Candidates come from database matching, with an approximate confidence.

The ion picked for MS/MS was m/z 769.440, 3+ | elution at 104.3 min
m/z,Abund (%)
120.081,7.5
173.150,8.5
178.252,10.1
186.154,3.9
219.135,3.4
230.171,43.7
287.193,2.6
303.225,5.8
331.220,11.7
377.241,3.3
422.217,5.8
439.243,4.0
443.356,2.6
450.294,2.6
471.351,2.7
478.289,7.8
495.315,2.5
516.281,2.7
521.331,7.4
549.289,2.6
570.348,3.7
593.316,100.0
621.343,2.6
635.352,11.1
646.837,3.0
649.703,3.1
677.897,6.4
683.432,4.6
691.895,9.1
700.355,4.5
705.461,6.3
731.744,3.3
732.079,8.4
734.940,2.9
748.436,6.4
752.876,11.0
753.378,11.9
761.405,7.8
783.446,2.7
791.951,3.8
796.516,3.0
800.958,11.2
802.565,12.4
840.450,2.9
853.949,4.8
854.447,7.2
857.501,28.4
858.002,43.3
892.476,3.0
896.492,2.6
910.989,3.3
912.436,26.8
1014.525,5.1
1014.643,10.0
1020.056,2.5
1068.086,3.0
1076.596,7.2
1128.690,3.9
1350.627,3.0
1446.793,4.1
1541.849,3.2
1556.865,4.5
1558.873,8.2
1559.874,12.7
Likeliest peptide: (+229.16)-TFDPANRFNPDK(+229.16)IISI
Posterior probability: 99%
Calculated mass: 2305.2836 Da; Share of listed intensity explained: 60%; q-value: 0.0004; Protein match: D-lactate dehydrogenase (Cytochrome) (Dhaf_4382, B8FVI5); Precursor neutral mass: 2305.298 Da; Residues whose order the peaks leave open: P4-A5, N6-R7, P10-D11, K12-I14, S15-I16
Labelled peaks: 219.135 [y2], 802.565 [y5], 1014.643 [y7], 1128.690 [y8], 857.501 [y13(2+)], 331.220 [b1], 478.289 [b2], 593.316 [b3], 761.405 [b5], 516.281 [b7(2+)], 646.837 [b9(2+)], 752.876 [b11(2+)], 1014.525 [b7-17], 303.225 [a1], 450.294 [a2], 439.243 [internal-PANR], 570.348 [internal-PDK(+229.16)], 683.432 [internal-PDK(+229.16)I], 700.355 [internal-PANRFN], 796.516 [internal-PDK(+229.16)II], 120.081 [immonium F], 230.171 [whole tag], 753.378 [b11(2+) isotope], 858.002 [y13(2+) isotope]

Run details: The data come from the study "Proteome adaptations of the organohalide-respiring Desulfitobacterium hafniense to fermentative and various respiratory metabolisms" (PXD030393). The sample under study is from Desulfitobacterium hafniense DCB-2. Experimental condition: strain: DCB-2; material: cells; extract: OFF-Gel peptide fraction; fraction: 07. The digest was prepared with trypsin. MS instrument: Orbitrap Fusion Lumos | fragmentation: HCD.